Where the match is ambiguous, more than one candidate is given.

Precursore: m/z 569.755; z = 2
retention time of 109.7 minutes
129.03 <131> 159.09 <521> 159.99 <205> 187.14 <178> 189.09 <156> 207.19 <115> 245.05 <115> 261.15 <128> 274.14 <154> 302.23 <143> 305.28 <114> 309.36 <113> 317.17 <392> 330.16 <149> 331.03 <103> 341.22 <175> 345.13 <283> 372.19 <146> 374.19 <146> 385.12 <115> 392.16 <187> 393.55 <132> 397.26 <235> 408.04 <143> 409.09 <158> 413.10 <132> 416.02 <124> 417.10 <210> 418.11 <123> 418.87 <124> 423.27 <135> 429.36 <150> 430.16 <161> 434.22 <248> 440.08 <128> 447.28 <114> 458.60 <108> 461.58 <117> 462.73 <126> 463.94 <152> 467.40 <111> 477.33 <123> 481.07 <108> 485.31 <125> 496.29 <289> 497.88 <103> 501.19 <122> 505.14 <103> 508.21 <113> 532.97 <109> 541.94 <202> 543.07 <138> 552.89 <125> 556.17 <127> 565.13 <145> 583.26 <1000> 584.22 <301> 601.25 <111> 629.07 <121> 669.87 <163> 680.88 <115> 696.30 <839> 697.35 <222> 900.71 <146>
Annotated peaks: 129.03 b2; 345.13 b4-98; 392.16 y3-17; 409.09 y3; 496.29 y4; 556.17 b5; 583.26 y5; 584.22 y5+i; 696.30 y6; 697.35 y6+i
Ranked matches:
1. AGS(+79.97)FLSSSFR [0.99]
Modifications: phosphorylation on S3 | Formula: C47H72N13O18P | Calculated monoisotopic mass: 1137.4856 Da | Explained intensity: 30% | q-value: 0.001 | Protein: Retrograde regulation protein 3 (RTG3, P38165) | Neutral mass: 1137.495 Da

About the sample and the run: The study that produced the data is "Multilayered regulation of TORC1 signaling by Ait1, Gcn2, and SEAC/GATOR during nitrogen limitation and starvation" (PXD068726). The sample is from Saccharomyces cerevisiae. The protease here was trypsin. The experiment used Orbitrap Fusion Lumos as its mass spectrometer. The fragment scans are low resolution (about ±0.5 m/z).